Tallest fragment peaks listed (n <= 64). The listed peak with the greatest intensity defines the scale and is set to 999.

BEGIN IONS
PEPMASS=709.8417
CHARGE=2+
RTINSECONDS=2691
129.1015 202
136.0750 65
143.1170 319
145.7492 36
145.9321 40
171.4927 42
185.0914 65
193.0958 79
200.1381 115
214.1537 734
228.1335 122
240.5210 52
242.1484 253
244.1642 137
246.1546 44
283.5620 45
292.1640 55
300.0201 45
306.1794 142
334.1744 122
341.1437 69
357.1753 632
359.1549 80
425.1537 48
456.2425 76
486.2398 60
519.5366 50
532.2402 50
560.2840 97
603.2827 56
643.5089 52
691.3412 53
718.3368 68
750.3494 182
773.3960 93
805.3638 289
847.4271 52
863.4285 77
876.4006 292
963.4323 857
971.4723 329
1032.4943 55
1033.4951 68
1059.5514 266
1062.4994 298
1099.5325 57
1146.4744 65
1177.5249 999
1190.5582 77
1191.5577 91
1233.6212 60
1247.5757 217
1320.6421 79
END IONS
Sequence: [Carbamidomethyl]-ALDVSASDDEIAR
Match probability: 0.60
Neutral mass: 1417.669 Da
Fragment annotation:
214.15: a2
242.15: b2
246.15: y2
357.18: b3
456.24: b4
718.34: y6
805.36: y7
876.40: y8
963.43: y9
1062.50: y10
1177.52: y11

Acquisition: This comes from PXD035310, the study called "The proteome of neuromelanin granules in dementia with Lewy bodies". Organism: Homo sapiens. The protease here was trypsin. How were the spectra acquired? On Orbitrap Fusion Lumos, using HCD.